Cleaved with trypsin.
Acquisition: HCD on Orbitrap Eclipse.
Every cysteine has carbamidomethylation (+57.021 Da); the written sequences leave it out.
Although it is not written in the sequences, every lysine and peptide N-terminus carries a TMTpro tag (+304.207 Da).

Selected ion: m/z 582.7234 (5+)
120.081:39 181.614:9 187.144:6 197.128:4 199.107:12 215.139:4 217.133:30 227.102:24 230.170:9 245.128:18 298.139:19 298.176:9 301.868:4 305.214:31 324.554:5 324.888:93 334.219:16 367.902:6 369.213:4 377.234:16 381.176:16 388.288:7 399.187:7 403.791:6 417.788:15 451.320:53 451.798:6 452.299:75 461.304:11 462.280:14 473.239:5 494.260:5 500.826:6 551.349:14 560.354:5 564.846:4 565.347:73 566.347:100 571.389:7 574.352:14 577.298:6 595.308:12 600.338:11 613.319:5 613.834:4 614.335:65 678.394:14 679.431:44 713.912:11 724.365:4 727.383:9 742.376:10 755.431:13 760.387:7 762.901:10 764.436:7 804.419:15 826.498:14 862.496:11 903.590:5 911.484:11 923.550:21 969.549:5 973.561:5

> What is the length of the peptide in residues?
It has 17 residues.

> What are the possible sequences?
PKS[+79.9663]PEPEATLTFPFLDK [99%]

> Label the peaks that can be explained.
120.081 is immonium F | 187.144 is int. TL-CO | 197.128 is int. TL-H2O | 199.107 is int. PE-CO | 215.139 is int. TL | 217.133 is int. FP-CO | 227.102 is int. PE | 245.128 is int. FP | 298.139 is int. PEA | 305.214 is whole tag | 399.187 is int. PEAT | 417.788 is b(2)(2+) | 451.320 is y(1) | 452.299 is b(3)-H3PO4(2+) | 462.280 is y(5)(2+) | 473.239 is int. PFLD | 500.826 is b(4)-H3PO4(2+) | 565.347 is b(5)-H3PO4(2+) | 566.347 is y(2) | 613.319 is int. PEATLT | 614.335 is b(5)(2+) | 678.394 is b(7)-H3PO4(2+) | 679.431 is y(3) | 713.912 is b(8)-H3PO4(2+) | 727.383 is b(7)(2+) | 762.901 is b(8)(2+) | 764.436 is b(9)-H3PO4(2+) | 804.419 is b(9)-H2O(2+) | 826.498 is y(4) | 903.590 is b(3)-H3PO4 | 911.484 is b(11)-H2O(2+) | 923.550 is y(5)